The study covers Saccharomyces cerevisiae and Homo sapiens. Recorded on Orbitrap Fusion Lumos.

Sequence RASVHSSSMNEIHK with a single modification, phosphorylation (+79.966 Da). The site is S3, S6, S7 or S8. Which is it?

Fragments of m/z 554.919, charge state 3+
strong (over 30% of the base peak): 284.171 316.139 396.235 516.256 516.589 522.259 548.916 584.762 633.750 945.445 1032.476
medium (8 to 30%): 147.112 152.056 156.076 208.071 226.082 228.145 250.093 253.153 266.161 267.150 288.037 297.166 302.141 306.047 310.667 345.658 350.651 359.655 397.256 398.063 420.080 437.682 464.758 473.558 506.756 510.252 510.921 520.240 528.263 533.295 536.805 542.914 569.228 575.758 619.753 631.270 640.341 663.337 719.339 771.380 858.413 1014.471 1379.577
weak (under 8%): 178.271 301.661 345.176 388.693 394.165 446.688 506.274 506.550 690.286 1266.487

The location is S3: RAS(ph)VHSSSMNEIHK. What is seen for b(5)^2 at 316.139, b(5) at 631.270 and y(9) at 1032.476 fits S3 and does not fit S6. Ion evidence (b(5)^2 at 316.139, y(8) at 945.445 and y(9) at 1032.476) fits S3, not S7. The assignment to S3 agrees with b(5)^2 at 316.139, y(8) at 945.445 and y(9) at 1032.476, while the assignment to S8 does not.

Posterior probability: 0.99
Fragment assignments:
147.112  y(1)
228.145  b(2)
266.161  y(2)-H2O
284.171  y(2)
297.166  b(3)-H3PO4
310.667  b(6)-H3PO4^2
316.139  b(5)^2
350.651  b(6)-H2O^2
359.655  b(6)^2
394.165  b(7)-H2O^2
396.235  b(4)-H3PO4
397.256  y(3)
437.682  b(8)-H2O^2
446.688  b(8)^2
520.240  b(10)-H3PO4^2
522.259  parent-H3PO4^3
533.295  b(5)-H3PO4
548.916  parent-H2O^3
569.228  b(10)^2
584.762  b(11)-H3PO4^2
631.270  b(5)
633.750  b(11)^2
640.341  y(5)
690.286  b(12)^2
771.380  y(6)
858.413  y(7)
945.445  y(8)
1014.471  y(9)-H2O
1032.476  y(9)
1266.487  b(11)
1379.577  b(12)